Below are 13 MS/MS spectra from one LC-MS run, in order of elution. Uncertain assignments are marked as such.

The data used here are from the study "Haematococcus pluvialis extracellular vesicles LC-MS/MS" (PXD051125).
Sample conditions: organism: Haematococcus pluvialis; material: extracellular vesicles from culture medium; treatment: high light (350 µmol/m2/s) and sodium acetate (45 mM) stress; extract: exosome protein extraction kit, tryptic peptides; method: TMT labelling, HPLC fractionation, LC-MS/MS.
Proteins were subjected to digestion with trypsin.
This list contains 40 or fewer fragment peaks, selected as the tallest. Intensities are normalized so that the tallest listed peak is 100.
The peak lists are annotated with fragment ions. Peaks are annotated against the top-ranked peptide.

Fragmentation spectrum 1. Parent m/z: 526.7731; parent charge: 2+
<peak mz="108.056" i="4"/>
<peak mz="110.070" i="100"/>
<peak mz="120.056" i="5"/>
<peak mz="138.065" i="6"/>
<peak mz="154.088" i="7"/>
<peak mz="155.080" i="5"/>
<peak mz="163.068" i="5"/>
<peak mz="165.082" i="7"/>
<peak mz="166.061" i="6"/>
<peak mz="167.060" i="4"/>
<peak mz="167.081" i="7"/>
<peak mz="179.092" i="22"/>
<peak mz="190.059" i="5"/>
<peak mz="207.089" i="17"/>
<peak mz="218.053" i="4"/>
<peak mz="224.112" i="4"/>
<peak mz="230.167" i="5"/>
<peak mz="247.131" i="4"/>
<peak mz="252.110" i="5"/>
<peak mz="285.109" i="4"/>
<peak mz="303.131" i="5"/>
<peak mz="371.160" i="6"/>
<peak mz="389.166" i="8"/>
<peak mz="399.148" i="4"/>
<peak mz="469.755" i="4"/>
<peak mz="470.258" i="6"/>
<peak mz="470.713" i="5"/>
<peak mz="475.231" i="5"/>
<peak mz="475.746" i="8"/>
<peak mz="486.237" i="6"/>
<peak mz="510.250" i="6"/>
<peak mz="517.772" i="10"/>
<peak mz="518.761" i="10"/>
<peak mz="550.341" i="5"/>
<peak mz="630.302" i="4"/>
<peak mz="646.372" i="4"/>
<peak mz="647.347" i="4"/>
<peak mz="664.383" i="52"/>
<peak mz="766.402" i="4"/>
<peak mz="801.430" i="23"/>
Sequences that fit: no confident match

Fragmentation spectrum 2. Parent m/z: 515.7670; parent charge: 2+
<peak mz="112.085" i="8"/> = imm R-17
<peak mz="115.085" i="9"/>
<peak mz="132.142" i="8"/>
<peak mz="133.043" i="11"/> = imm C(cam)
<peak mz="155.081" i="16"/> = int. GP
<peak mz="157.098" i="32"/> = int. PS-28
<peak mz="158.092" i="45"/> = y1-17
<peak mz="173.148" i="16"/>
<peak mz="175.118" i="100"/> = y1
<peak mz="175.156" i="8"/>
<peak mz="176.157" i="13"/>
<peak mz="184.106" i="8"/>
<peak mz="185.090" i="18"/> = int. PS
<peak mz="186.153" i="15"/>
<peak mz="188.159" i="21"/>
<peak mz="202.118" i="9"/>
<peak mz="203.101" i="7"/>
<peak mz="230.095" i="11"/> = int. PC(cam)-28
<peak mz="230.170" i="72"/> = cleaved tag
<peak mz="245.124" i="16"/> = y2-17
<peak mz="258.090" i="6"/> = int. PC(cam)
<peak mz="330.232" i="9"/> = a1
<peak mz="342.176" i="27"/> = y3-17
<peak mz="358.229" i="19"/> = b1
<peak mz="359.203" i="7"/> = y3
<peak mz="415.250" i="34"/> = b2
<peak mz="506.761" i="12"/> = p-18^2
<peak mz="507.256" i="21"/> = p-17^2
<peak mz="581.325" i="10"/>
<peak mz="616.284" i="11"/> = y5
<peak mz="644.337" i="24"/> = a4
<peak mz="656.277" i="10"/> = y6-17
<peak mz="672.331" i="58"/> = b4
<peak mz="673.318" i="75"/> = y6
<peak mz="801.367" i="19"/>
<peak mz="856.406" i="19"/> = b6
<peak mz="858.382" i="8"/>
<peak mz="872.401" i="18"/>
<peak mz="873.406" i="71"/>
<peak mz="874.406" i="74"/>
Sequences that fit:
1. (tmt)-QGPC(cam)PSR, low

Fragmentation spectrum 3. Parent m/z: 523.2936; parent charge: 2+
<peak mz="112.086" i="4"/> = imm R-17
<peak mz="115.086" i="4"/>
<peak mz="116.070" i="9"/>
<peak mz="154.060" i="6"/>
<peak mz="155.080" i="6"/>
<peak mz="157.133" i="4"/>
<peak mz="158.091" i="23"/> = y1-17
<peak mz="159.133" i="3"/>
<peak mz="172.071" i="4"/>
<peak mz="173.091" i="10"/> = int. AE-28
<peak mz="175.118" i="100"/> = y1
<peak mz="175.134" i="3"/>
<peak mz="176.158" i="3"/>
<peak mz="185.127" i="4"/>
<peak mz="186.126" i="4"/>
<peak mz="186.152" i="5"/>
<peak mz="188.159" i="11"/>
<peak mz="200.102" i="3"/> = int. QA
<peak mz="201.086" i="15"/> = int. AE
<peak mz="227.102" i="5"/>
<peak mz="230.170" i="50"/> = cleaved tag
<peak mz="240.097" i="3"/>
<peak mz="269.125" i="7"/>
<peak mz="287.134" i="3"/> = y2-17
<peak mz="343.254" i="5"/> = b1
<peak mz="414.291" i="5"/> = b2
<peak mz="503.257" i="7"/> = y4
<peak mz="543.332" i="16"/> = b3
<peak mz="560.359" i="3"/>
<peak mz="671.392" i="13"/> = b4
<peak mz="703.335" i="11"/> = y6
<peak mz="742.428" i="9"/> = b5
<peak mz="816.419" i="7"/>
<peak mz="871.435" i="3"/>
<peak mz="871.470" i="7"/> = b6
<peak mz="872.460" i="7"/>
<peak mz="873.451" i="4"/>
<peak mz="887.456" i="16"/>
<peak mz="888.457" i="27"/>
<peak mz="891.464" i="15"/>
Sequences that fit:
1. (tmt)-LAEQAER, fairly high
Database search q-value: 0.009

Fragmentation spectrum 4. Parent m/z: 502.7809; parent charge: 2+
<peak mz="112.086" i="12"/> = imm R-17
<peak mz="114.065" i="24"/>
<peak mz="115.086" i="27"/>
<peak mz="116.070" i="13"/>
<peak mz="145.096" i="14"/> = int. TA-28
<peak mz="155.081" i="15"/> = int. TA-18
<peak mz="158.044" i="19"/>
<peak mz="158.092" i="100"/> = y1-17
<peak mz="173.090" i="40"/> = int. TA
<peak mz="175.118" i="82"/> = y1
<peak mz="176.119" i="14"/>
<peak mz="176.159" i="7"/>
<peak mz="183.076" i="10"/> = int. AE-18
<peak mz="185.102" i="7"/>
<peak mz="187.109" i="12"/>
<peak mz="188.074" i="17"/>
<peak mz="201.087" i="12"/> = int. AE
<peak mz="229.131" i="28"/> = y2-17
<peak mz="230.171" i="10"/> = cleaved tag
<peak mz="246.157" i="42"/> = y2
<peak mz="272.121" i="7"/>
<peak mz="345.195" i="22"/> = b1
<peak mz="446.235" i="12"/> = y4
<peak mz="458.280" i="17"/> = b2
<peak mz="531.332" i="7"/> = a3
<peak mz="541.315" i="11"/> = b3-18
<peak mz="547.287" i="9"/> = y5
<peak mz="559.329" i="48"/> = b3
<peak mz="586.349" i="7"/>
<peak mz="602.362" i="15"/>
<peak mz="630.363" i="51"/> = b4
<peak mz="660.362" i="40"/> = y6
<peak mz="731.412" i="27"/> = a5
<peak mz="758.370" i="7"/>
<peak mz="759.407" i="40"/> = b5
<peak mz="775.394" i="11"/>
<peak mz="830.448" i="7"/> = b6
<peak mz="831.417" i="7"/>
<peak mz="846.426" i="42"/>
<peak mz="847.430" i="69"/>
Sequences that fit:
1. (tmt)-DLTAEAR, fairly high
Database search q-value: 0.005

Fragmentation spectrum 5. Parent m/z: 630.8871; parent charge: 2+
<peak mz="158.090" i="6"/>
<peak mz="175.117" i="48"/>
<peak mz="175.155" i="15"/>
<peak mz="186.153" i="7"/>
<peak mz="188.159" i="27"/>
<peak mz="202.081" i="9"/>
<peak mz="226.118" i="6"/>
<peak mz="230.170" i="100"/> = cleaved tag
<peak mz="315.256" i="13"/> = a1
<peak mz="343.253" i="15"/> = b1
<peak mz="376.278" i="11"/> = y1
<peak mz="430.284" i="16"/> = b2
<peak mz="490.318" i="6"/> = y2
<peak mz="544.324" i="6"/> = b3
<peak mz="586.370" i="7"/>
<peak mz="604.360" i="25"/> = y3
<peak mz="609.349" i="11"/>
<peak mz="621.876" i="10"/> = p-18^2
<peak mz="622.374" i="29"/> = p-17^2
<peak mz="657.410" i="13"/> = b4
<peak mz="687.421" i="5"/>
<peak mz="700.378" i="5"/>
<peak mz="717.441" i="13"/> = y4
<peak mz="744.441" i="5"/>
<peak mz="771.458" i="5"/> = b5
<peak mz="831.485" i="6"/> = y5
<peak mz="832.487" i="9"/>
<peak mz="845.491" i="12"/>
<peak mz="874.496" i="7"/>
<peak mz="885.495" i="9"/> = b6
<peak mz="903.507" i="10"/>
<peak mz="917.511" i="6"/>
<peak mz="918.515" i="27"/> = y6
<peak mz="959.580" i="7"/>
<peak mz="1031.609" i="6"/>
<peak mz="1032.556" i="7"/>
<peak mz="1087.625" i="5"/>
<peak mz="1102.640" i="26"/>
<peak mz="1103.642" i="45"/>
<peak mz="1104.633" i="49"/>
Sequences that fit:
1. (tmt)-LSNINNK(tmt), fairly high
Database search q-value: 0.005

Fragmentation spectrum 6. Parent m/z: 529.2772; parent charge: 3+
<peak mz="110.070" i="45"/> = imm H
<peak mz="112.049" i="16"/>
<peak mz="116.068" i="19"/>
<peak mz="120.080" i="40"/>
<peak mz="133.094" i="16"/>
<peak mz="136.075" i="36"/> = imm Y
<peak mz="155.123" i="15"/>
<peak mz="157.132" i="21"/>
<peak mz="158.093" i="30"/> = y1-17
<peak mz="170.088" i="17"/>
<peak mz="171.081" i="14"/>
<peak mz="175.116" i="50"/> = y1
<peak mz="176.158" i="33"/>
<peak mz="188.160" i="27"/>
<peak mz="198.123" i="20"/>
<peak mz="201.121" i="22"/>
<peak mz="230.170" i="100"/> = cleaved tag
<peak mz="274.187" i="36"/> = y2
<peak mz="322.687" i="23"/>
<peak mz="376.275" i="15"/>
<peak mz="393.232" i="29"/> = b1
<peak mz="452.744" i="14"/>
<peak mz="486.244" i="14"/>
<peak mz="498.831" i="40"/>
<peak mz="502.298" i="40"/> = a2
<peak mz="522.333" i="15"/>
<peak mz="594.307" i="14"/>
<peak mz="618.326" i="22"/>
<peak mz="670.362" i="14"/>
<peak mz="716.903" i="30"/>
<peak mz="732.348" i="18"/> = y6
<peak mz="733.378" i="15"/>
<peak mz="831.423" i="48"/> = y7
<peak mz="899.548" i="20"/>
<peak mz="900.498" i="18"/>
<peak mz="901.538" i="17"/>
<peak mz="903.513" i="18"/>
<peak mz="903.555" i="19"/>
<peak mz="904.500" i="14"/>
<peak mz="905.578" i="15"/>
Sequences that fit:
1. (tmt)-YHPQVDIDDVR, low

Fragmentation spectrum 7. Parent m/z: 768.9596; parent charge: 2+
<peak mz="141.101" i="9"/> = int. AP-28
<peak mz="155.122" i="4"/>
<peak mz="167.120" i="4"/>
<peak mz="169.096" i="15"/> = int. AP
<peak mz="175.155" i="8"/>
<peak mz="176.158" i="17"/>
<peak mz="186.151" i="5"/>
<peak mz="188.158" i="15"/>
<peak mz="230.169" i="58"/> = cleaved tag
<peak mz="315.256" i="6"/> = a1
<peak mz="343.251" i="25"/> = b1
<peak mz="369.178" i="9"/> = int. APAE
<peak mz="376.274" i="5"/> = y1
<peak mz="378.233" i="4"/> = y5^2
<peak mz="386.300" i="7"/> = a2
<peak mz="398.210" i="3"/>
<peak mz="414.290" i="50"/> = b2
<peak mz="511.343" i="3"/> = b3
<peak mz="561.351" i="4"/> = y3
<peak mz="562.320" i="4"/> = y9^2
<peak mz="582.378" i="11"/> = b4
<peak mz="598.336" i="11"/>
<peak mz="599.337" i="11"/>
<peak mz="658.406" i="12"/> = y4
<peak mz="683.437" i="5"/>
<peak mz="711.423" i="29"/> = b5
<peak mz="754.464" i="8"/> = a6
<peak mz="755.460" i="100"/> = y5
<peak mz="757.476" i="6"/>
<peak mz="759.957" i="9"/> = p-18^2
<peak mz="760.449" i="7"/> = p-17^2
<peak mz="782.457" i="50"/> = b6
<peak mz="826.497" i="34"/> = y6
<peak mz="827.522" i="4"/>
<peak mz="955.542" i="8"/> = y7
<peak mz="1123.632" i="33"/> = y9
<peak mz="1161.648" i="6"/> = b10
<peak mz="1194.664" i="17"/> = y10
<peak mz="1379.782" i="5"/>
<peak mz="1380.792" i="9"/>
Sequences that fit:
1. (tmt)-LAPAEAPPGQK(tmt), high
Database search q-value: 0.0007

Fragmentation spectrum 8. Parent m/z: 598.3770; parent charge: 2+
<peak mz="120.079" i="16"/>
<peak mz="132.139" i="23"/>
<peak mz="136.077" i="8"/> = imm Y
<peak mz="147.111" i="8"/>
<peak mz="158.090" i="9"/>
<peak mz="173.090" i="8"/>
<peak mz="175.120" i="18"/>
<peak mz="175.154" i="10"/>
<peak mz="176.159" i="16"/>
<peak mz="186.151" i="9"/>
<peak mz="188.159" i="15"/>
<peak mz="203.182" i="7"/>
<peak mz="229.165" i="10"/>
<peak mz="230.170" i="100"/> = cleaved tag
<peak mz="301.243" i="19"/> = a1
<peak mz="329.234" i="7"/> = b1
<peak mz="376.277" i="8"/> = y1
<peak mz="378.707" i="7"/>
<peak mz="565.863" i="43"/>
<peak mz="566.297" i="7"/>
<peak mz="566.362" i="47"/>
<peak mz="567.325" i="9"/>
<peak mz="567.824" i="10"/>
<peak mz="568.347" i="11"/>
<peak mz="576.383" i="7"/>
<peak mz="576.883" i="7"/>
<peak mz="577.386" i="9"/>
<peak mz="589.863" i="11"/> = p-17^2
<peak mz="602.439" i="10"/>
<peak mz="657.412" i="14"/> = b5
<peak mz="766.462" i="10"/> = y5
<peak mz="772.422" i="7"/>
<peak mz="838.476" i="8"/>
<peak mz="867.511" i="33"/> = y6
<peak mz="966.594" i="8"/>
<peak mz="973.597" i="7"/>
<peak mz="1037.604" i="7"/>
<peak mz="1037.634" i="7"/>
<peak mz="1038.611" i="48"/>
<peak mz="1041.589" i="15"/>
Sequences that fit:
1. (tmt)-VTAGVYK(tmt), medium

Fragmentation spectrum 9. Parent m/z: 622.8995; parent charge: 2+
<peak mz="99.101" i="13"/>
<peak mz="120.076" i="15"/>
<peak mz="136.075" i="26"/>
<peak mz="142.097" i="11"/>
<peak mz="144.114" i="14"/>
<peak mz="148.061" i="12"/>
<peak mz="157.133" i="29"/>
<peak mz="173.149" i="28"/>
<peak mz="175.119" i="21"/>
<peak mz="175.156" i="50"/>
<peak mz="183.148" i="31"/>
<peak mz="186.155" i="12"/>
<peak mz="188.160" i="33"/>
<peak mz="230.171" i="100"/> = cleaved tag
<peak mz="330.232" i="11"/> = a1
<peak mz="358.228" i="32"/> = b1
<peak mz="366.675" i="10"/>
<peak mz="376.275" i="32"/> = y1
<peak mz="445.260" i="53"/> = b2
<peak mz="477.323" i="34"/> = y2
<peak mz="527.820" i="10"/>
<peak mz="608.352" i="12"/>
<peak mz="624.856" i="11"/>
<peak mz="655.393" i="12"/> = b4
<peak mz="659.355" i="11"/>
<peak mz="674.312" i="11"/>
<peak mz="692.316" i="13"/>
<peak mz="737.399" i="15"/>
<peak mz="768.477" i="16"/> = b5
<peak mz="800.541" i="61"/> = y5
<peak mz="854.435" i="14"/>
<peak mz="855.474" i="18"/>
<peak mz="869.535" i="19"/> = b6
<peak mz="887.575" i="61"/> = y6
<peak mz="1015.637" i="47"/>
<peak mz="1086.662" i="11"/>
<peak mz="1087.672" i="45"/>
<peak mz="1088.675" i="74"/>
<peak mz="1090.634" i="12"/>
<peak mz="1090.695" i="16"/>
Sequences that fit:
1. (tmt)-QSPLLTK(tmt), medium

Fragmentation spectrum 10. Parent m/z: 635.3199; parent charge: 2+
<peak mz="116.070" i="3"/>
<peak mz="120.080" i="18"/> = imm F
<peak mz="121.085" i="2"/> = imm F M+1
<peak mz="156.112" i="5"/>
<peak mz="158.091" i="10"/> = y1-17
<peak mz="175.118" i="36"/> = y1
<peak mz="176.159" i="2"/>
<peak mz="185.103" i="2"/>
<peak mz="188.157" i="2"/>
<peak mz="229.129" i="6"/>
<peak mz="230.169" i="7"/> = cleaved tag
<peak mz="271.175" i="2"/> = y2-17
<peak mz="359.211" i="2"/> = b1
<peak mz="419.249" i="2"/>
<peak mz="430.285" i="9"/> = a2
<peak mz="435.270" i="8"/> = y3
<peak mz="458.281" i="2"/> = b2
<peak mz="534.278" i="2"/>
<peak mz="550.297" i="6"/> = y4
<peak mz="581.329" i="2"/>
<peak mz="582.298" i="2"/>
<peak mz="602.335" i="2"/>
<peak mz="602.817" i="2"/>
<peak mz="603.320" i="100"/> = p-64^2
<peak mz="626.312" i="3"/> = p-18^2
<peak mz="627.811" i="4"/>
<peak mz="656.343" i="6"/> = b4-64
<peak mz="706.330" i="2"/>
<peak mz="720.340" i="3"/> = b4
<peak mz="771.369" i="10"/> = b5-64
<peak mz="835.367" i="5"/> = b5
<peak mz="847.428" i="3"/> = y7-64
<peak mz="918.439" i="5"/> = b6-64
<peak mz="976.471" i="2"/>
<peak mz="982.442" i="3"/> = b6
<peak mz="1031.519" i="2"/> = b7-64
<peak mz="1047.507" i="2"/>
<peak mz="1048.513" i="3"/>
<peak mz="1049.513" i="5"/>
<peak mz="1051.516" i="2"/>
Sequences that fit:
1. (tmt)-EVM(ox)DDFLR, fairly high
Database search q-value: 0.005

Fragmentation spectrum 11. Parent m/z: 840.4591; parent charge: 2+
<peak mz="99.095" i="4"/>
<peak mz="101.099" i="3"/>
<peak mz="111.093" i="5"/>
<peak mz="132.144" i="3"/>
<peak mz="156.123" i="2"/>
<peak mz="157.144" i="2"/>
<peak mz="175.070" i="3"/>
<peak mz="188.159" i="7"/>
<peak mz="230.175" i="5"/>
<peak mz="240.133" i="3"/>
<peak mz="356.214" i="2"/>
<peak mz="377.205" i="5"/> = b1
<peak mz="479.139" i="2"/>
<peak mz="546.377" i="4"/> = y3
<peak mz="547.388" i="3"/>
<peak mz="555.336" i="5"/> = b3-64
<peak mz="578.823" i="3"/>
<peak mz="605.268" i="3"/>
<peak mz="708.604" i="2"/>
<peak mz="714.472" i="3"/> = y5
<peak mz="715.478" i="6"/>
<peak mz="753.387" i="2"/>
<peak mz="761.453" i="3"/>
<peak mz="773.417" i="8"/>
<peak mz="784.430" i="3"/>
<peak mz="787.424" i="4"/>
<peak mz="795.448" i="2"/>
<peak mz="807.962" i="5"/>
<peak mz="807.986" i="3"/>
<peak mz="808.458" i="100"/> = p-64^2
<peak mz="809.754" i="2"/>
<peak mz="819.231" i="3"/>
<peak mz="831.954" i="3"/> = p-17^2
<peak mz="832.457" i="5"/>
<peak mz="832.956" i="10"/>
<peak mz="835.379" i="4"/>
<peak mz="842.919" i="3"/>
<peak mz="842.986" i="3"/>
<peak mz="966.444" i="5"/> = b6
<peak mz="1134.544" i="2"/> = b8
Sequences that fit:
1. (tmt)-M(ox)LEEMSPAAVK(tmt), fairly high
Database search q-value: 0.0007

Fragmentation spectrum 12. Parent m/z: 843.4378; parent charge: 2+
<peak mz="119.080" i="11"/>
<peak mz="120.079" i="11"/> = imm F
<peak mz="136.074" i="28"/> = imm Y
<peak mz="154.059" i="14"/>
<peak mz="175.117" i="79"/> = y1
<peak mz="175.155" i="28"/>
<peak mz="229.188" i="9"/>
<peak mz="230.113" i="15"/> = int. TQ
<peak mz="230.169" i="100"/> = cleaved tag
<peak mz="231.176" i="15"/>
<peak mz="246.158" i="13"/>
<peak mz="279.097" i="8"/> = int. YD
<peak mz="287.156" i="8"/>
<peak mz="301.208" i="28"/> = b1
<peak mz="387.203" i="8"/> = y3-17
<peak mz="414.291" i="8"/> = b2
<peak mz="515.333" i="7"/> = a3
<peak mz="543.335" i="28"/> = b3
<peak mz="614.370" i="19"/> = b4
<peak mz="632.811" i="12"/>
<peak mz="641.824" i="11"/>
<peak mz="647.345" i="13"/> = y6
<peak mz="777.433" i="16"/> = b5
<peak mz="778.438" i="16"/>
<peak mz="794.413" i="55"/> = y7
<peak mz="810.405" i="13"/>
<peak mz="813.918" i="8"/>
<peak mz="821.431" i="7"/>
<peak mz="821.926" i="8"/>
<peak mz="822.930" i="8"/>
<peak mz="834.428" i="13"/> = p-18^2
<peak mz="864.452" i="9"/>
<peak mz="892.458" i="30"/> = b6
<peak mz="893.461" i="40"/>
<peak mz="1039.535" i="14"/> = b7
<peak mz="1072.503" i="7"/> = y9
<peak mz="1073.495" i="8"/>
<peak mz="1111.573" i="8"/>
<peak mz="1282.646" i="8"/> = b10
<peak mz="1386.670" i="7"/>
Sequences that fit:
1. (tmt)-ALEAYDFATATQR, high
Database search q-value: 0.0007

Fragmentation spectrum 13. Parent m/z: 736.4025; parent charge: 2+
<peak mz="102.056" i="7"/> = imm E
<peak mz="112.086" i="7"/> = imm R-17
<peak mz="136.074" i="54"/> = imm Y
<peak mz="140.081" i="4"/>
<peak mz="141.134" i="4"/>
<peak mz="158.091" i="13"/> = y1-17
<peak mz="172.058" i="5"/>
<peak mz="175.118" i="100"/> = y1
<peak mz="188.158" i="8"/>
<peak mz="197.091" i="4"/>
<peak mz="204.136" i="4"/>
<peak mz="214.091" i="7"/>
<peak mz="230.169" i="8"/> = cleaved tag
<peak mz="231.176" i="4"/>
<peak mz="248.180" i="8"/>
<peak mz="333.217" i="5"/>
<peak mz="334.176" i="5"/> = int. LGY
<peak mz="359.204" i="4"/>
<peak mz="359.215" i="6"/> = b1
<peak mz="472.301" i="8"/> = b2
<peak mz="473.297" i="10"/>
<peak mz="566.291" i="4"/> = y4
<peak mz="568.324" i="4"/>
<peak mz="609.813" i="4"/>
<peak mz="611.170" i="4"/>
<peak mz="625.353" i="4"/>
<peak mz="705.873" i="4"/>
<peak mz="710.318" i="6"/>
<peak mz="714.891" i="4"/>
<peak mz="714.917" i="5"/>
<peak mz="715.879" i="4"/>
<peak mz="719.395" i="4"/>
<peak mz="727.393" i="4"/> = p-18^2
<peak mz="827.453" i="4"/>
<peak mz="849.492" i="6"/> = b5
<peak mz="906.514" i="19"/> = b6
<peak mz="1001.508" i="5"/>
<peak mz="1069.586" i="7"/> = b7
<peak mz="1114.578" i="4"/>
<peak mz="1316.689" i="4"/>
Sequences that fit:
1. (tmt)-ELYTLGYIDR, medium